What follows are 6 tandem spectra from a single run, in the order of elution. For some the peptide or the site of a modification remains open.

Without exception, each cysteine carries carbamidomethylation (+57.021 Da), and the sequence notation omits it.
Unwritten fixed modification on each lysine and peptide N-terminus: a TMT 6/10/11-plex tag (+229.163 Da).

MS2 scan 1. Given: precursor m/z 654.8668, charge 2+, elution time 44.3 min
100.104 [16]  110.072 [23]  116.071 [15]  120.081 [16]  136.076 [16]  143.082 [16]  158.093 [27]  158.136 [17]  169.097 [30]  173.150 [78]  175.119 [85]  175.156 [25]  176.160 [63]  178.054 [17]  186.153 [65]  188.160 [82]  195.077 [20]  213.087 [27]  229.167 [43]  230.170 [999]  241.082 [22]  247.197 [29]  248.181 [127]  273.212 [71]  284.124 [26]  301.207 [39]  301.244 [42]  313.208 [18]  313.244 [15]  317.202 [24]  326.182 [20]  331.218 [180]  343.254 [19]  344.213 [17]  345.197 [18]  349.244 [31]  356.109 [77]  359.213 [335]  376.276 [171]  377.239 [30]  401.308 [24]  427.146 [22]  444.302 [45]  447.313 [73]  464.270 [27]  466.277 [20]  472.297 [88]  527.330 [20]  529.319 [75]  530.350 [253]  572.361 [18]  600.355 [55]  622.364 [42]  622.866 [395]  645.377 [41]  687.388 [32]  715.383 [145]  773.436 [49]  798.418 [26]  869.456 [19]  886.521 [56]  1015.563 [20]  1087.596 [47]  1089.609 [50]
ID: ELGADM[Oxidation]AK [fairly confident, 90%]
Marked peaks: y(1) +K at 376.276, y(2) +A at 447.313, b(1) +E at 359.213, b(2) +L at 472.297, b(3) +G at 529.319, b(4) +A at 600.355, b(5) +D at 715.383, y(3)-CH4SO at 530.350, y(4)-CH4SO at 645.377, y(6)-CH4SO at 773.436, y(7)-CH4SO at 886.521, b(6)-CH4SO at 798.418, b(7)-CH4SO at 869.456, a(1) at 331.218, a(2) at 444.302, a(4) at 572.361, a(5) at 687.388, parent-CH4SO++ at 622.866, intact tag at 230.170

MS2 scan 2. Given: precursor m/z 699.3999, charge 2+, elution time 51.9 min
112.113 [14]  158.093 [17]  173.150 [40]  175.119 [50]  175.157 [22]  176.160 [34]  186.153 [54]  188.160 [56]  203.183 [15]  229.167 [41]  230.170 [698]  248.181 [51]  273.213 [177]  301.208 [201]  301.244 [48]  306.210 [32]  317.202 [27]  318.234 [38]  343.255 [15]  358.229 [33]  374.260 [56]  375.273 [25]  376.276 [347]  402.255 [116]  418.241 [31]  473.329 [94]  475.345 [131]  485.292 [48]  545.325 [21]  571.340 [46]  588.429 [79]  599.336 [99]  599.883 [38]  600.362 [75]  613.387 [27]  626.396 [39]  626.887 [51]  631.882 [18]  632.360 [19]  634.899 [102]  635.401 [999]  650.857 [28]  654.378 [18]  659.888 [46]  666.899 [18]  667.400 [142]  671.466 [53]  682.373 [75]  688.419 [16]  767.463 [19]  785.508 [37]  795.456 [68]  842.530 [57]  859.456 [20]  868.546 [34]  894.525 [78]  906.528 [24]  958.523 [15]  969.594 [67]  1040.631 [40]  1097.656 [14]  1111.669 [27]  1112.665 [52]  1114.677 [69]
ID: ATM[Oxidation]NM[Oxidation]LVK [leaning, 65%]
Marked peaks: y(1) +K at 376.276, y(2) +V at 475.345, y(3) +L at 588.429, b(1) +A at 301.208, b(2) +T at 402.255, y(4)-CH4SO at 671.466, y(5)-CH4SO at 785.508, b(3)-CH4SO at 485.292, b(4)-CH4SO at 599.336, b(6)-CH4SO at 859.456, b(7)-CH4SO at 958.523, a(1) at 273.213, a(2) at 374.260, parent-CH4SO++ at 667.400, intact tag at 230.170

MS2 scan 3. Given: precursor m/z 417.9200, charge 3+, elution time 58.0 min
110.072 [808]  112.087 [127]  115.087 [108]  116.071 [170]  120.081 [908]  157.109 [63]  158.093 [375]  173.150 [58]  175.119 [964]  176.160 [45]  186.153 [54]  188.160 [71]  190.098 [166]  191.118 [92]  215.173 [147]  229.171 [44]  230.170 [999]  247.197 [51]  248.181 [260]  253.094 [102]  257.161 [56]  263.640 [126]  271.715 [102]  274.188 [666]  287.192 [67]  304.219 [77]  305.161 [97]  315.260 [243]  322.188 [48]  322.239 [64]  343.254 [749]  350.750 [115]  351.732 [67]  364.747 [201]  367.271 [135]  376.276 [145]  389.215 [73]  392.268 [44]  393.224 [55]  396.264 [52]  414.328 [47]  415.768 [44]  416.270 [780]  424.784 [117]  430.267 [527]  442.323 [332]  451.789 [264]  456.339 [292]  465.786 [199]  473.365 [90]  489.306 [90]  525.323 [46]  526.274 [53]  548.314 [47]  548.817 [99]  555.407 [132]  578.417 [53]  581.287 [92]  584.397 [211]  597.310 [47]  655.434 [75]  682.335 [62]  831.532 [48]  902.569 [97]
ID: LLQAAHDVR [fairly confident, 95%]
Marked peaks: y(1) +R at 175.119, y(2) +V at 274.188, y(3) +D at 389.215, y(4) +H at 526.274, y(4)++ at 263.640, y(5) +A at 597.310, b(1) +L at 343.254, b(2) +L at 456.339, b(3) +Q at 584.397, b(4) +A at 655.434, y(1)-H2O at 157.109, y(1)-NH3 at 158.093, y(2)-NH3 at 257.161, a(1) at 315.260, immonium H at 110.072, immonium R-NH3 at 112.087, intact tag at 230.170

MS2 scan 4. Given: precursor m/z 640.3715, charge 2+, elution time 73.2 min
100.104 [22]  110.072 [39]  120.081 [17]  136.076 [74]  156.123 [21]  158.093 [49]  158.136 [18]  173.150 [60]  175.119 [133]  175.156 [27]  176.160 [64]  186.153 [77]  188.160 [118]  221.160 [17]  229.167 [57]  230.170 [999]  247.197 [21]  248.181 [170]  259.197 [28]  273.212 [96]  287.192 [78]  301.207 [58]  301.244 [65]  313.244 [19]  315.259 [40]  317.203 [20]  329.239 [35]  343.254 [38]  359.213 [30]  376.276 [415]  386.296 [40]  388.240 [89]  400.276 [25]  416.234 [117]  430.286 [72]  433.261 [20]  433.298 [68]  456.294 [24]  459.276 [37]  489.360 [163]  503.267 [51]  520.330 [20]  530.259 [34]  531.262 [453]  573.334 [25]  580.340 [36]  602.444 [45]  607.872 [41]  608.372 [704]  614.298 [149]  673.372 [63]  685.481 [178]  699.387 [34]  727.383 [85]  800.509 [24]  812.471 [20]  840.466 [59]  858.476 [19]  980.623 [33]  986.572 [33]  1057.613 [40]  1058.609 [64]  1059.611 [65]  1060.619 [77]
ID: GEDM[Oxidation]ILK [leaning, 75%]
Marked peaks: y(1) +K at 376.276, y(2) +L at 489.360, y(3) +I at 602.444, b(1) +G at 287.192, b(2) +E at 416.234, b(3) +D at 531.262, y(4)-CH4SO at 685.481, y(5)-CH4SO at 800.509, b(4)-CH4SO at 614.298, b(5)-CH4SO at 727.383, b(6)-CH4SO at 840.466, a(1) at 259.197, a(2) at 388.240, a(3) at 503.267, parent-CH4SO++ at 608.372, intact tag at 230.170

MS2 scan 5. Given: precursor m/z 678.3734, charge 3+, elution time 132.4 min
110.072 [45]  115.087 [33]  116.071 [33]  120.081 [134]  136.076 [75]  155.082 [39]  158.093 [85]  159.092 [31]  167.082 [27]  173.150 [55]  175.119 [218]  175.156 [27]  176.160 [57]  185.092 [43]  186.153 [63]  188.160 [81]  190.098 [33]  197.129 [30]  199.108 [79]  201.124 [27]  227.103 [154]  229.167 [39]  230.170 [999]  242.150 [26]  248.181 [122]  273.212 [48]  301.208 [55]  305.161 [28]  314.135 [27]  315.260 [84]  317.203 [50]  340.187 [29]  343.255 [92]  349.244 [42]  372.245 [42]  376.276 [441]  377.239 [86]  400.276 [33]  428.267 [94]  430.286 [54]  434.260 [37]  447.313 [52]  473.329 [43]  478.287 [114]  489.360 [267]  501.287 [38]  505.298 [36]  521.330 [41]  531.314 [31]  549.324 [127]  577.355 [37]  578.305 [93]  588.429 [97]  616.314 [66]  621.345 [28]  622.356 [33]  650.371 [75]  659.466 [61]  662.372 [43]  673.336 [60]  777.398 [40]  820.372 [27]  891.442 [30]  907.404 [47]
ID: AAEDGM[Oxidation]SPEIQAVIK [confident, 99%]
Marked peaks: y(1) +K at 376.276, y(2) +I at 489.360, y(3) +V at 588.429, y(4) +A at 659.466, y(14)+++ at 578.305, b(1) +A at 301.208, b(2) +A at 372.245, b(3) +E at 501.287, b(4) +D at 616.314, b(5) +G at 673.336, b(6) +M[Oxidation] at 820.372, b(7) +S at 907.404, a(1) at 273.212, internal SPE at 314.135, internal PEI at 340.187, intact tag at 230.170

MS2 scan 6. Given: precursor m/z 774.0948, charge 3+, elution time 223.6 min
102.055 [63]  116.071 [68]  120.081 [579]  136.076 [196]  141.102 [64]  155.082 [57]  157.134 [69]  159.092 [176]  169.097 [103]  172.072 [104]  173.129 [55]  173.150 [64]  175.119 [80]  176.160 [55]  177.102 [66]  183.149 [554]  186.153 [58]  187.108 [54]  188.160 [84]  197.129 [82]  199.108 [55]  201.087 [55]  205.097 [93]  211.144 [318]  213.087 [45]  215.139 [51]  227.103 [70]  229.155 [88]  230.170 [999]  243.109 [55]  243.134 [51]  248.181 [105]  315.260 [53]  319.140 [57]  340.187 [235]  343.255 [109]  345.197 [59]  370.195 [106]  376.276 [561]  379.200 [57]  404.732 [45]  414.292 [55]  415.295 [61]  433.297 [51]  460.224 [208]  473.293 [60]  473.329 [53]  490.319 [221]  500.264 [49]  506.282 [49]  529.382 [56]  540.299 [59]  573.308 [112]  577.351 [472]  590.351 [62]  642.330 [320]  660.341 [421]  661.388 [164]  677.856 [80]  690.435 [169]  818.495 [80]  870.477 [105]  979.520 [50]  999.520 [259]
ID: unknown

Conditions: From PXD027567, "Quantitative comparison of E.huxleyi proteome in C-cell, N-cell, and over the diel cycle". Source species: Emiliania huxleyi. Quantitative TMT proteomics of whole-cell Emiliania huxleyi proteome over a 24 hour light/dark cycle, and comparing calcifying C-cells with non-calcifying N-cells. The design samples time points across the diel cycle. Digestion enzyme: trypsin. Acquisition: HCD on Q Exactive HF.